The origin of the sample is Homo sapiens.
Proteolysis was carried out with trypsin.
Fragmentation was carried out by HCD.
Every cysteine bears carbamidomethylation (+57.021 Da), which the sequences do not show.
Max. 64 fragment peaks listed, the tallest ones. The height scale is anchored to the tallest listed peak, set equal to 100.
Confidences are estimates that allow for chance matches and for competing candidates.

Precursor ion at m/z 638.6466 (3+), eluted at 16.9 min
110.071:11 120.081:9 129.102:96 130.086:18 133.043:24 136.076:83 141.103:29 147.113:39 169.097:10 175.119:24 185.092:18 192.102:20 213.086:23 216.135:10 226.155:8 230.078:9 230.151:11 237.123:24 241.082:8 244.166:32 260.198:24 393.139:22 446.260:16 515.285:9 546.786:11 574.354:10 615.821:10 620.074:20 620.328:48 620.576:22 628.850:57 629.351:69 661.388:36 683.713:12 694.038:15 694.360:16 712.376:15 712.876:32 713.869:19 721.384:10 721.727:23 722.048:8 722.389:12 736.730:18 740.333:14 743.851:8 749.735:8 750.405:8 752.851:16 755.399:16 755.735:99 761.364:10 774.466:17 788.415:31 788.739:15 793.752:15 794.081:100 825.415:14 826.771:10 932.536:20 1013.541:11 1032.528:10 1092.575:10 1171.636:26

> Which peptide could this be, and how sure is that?
- YTKQDGECGTLSKGELK: very strong, 99%

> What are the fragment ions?
129.102: y1-H2O
130.086: y1-NH3
133.043: imm(C(cam))
136.076: imm(Y)
147.113: y1
237.123: a2
260.198: y2
446.260: y4
546.786: y10²⁺
574.354: y5
661.388: y6
752.851: y14-NH3²⁺
761.364: y14²⁺
774.466: y7
825.415: y15²⁺
932.536: y9
1092.575: y10